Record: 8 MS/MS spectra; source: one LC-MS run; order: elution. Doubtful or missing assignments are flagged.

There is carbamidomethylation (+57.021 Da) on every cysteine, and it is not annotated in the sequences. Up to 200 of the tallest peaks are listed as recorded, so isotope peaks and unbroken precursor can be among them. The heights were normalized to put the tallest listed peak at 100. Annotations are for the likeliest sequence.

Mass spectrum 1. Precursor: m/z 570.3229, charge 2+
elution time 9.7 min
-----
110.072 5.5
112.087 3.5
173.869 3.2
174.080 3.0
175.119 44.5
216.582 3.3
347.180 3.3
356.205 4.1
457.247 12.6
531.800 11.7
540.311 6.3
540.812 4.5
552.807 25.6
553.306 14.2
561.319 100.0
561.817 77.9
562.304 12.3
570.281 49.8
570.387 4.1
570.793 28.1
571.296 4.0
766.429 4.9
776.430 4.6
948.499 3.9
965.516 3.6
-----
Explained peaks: -
Possible identities: no reliable match

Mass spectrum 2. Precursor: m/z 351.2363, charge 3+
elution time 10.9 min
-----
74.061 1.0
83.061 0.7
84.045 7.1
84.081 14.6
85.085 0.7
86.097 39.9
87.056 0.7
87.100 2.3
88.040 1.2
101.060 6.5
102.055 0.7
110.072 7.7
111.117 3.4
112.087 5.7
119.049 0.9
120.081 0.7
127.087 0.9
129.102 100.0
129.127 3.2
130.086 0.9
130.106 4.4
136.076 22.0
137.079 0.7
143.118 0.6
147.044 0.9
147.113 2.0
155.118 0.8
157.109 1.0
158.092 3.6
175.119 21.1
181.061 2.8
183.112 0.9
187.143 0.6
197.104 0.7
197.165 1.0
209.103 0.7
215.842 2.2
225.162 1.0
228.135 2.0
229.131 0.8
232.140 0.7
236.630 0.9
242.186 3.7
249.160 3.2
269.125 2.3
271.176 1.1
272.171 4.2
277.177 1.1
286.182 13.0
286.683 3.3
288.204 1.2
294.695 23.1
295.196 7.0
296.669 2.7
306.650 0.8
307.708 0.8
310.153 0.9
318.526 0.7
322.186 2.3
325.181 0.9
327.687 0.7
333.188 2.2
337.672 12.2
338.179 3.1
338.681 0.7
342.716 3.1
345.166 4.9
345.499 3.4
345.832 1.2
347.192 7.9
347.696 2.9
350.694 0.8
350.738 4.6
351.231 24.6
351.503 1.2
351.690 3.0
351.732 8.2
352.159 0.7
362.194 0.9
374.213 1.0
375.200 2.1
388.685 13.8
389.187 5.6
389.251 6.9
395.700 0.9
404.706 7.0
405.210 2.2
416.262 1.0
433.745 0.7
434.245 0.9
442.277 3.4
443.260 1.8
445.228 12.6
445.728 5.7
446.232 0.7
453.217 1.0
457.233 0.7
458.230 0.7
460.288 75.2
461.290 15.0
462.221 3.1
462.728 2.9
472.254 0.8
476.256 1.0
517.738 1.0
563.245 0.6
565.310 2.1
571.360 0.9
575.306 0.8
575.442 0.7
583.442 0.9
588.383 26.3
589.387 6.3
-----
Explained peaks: -
Possible identities: no peptide assigned

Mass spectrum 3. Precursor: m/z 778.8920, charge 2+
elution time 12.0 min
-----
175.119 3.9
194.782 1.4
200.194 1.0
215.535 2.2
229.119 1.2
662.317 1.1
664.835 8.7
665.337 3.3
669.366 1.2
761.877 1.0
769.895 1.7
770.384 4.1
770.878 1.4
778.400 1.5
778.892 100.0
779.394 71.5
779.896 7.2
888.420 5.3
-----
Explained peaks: 175.12 -> y1 +R; 662.32 -> y6; 888.42 -> y8 +PE; 664.84 -> y12++; 229.12 -> b2 +VE; 669.37 -> b6; 769.90 -> parent-H2O++; 770.38 -> parent-NH3++; 778.89 -> parent++; 665.34 -> y12++ isotope; 770.88 -> parent-NH3++ isotope; 779.39 -> parent++ isotope; 779.90 -> parent++ 2nd isotope
Possible identities:
- VEANVRPENSASQR (0.90)
Mass error: -0.5 ppm
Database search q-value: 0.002

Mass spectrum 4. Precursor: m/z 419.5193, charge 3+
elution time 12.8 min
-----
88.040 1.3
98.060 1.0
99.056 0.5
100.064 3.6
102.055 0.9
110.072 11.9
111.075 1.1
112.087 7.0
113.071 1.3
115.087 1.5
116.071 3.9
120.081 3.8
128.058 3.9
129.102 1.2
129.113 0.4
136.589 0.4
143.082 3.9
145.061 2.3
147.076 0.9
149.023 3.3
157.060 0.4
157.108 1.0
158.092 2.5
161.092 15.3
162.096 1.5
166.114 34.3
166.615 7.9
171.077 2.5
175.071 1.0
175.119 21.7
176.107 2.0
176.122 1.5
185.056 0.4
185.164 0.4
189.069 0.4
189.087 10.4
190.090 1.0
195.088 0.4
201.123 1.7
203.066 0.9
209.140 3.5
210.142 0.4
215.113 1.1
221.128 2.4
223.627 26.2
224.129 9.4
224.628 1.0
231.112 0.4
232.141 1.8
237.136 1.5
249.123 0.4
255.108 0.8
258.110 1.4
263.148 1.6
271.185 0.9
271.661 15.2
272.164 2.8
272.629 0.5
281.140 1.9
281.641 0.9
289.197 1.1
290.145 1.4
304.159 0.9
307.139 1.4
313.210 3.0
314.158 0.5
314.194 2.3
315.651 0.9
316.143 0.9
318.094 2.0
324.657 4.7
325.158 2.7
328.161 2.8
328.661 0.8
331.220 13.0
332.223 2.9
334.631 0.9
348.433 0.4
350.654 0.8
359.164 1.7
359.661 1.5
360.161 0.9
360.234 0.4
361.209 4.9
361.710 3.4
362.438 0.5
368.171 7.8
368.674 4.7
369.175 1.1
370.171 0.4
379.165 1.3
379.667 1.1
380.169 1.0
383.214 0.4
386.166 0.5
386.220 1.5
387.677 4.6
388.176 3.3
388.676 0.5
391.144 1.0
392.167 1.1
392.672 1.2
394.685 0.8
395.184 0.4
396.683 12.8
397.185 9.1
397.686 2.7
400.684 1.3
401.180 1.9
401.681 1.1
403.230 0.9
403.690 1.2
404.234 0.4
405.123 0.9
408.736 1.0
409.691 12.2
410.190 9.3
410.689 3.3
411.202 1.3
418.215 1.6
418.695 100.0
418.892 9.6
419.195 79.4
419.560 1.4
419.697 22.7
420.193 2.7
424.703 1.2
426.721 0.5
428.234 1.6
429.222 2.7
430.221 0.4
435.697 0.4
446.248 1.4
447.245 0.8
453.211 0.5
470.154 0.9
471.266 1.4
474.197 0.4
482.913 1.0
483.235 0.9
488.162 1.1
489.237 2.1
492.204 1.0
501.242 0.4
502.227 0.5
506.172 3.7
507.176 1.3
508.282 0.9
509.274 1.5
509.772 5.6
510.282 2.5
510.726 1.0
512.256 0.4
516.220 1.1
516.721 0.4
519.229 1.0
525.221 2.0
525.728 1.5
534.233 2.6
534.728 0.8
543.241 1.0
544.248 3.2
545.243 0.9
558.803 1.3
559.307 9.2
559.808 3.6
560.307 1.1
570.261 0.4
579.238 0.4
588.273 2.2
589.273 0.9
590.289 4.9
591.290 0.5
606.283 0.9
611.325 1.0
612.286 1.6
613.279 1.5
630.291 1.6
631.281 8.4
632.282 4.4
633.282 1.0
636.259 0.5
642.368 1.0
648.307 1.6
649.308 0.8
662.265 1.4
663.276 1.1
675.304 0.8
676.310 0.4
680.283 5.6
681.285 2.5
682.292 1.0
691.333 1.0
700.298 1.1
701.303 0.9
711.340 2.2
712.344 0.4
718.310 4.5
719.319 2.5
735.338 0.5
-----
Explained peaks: -
Possible identities: no peptide assigned

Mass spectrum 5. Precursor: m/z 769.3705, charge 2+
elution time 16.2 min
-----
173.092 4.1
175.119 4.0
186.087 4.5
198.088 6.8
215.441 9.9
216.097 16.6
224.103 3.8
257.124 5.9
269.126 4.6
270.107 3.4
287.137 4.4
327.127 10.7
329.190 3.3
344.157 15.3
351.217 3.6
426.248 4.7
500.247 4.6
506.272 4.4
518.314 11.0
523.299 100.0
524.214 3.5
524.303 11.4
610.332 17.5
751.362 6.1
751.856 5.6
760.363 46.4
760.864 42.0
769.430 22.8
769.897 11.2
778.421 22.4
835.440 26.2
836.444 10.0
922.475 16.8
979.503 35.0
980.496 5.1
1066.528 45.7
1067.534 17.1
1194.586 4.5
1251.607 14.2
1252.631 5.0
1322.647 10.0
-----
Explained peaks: -
Possible identities: unidentified

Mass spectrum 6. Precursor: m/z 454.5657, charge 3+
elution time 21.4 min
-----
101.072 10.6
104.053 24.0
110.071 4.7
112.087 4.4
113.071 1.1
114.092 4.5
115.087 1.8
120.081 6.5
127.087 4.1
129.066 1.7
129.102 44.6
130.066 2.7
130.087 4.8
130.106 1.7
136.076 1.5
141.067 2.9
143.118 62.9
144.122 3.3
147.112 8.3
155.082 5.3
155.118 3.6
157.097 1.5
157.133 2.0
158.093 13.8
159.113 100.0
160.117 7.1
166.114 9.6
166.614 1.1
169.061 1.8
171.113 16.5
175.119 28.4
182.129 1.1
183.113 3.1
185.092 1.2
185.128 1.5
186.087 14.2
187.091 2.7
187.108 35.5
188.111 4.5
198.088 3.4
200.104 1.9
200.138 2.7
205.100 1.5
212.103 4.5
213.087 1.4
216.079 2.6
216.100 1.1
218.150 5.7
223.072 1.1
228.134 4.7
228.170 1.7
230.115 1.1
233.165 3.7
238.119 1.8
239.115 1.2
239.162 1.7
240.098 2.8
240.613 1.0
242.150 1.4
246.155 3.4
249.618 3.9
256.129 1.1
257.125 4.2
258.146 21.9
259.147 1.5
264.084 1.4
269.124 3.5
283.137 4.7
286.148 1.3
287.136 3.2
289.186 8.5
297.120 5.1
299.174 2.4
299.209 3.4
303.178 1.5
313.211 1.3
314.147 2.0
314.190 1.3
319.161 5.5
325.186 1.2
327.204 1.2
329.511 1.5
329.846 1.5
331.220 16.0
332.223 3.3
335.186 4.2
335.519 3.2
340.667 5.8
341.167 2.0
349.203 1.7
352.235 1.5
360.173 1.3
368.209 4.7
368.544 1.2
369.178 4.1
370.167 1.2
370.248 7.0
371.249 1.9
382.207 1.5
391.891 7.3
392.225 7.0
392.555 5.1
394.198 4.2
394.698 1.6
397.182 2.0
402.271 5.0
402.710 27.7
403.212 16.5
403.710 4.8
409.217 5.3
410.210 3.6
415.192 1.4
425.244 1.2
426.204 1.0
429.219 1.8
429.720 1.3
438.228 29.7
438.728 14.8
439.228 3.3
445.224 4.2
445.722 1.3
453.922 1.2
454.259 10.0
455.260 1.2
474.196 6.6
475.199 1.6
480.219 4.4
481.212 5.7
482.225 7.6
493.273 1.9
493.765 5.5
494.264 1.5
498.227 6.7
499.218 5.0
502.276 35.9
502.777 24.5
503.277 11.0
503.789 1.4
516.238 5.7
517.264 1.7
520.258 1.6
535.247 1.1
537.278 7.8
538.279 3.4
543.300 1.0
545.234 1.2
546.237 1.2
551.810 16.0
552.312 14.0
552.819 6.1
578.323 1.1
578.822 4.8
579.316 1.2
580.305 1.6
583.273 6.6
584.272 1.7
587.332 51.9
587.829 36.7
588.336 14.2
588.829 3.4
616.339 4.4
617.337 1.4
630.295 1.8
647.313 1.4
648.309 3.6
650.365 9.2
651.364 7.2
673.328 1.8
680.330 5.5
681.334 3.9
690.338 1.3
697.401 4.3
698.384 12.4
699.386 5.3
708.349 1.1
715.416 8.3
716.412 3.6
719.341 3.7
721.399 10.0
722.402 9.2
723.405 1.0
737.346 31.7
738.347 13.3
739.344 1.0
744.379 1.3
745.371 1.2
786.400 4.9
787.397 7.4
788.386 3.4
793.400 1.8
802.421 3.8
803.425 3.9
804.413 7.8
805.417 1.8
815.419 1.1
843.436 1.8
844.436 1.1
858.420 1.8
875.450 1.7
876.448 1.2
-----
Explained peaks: 147.11 -> y1 +K; 218.15 -> y2 +A; 289.19 -> y3 +A; 402.27 -> y4 +L; 715.42 -> y7 +QGQ; 216.10 -> b2 +QS; 287.14 -> b3 +A; 415.19 -> b4 +Q; 516.24 -> b5 +T; 129.10 -> y1-H2O; 130.09 -> y1-NH3; 200.14 -> y2-H2O; 698.38 -> y7-NH3; 198.09 -> b2-H2O; 269.12 -> b3-H2O; 397.18 -> b4-H2O; 498.23 -> b5-H2O; 499.22 -> b5-NH3; 101.07 -> a1; 104.05 -> immonium M; 130.11 -> y1-H2O isotope; 699.39 -> y7-NH3 isotope
Possible identities:
- QSAQTMQGQLAAK (0.90)
Mass error: -1.2 ppm
Likely co-fragmented peptide: NAALQYAR (2+, m/z 453.74): 175.12 -> y1; 186.09 -> b2; 246.16 -> y2; 257.13 -> b3; 409.22 -> y3; 537.28 -> y4; 650.37 -> y5; 721.40 -> y6

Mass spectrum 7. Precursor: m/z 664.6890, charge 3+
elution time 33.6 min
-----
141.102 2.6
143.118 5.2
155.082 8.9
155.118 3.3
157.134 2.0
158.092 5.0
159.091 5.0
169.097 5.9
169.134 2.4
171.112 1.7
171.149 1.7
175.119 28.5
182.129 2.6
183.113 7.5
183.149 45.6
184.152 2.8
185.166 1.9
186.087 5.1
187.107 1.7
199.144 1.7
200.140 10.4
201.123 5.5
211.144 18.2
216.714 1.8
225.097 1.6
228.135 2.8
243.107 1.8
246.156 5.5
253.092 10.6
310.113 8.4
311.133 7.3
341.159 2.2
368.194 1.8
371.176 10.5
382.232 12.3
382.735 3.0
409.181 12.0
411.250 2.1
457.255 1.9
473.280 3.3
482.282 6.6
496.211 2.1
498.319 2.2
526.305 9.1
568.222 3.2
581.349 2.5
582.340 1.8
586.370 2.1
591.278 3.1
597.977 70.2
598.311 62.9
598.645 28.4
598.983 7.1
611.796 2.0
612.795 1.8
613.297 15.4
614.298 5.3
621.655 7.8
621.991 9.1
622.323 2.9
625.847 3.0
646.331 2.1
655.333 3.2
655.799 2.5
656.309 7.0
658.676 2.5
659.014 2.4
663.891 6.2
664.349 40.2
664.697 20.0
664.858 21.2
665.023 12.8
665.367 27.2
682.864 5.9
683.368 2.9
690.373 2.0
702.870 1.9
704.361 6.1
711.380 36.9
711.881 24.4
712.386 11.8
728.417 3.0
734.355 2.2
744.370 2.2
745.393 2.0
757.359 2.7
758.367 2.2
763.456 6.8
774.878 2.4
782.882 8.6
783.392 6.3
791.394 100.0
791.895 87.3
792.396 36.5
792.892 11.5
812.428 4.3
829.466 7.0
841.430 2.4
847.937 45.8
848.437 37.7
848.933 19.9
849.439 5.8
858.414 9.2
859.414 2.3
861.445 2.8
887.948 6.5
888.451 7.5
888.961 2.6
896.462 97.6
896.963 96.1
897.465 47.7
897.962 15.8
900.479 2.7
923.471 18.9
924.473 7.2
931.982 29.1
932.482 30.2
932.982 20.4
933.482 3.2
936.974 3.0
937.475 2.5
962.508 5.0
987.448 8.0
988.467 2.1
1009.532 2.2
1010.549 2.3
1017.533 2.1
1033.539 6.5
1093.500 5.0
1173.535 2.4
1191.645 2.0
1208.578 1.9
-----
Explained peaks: -
Possible identities: unknown

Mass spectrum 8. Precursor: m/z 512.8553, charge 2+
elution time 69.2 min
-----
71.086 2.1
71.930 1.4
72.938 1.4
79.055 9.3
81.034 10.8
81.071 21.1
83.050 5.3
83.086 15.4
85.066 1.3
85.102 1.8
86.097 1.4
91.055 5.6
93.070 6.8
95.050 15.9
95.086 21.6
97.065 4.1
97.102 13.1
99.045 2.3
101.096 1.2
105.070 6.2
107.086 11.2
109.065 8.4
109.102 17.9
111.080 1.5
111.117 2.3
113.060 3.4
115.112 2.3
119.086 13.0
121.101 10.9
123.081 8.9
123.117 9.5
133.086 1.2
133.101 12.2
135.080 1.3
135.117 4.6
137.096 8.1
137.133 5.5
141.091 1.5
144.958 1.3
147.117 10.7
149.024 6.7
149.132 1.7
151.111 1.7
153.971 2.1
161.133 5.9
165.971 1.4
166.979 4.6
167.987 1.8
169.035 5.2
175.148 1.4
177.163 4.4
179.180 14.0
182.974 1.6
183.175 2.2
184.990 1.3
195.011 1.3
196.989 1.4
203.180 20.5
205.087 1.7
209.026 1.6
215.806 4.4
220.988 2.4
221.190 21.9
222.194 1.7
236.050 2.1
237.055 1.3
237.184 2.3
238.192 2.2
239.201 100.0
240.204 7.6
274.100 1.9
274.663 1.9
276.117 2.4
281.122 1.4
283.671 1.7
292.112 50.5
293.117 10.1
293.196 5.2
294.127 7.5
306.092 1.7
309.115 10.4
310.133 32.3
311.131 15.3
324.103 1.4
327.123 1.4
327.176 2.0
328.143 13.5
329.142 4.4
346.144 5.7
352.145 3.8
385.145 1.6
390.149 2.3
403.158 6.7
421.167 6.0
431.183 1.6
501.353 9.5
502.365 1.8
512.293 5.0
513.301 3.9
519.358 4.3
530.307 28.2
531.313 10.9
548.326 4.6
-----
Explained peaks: -
Possible identities: no confident match

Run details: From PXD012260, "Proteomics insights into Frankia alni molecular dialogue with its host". The analysed material came from Frankia alni ACN14a. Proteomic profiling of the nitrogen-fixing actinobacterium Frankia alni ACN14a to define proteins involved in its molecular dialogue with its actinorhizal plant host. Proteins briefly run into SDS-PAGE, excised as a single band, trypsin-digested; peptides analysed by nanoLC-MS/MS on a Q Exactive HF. Experimental condition: strain: ACN14a. The proteins underwent trypsin digestion.